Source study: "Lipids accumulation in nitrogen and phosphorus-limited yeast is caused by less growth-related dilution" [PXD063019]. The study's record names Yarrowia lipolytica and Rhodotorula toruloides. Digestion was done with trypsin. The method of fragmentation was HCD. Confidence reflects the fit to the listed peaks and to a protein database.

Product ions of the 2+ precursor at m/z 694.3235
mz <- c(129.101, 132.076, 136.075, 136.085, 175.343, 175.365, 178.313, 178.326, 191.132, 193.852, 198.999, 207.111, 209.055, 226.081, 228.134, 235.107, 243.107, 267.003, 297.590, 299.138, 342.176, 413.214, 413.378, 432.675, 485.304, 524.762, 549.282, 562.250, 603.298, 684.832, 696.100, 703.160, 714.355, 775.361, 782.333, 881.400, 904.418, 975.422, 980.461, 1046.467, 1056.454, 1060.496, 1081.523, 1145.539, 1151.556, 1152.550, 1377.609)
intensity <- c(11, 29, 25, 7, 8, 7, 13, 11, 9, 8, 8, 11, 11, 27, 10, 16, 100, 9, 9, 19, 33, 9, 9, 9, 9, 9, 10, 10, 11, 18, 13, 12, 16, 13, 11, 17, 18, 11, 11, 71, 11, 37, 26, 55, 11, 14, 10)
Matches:
#1 NQVAM(+15.99)NPHNTVF [0.85]
#2 none of these [0.15]
PTMs: oxidation on M5; Error: -1.9 ppm; Matched intensity: 38%; Bond coverage: 5 of 11; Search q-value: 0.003; Residues the ladder does not order: N1-Q2, M5-N6, P7-T10, V11-F12
Annotation:
- 714.355: y6+
- 1046.467: y9+
- 1145.539: y10+
- 243.107: b2+
- 342.176: b3+
- 413.214: b4+
- 562.250: b10++
- 226.081: b2-NH3+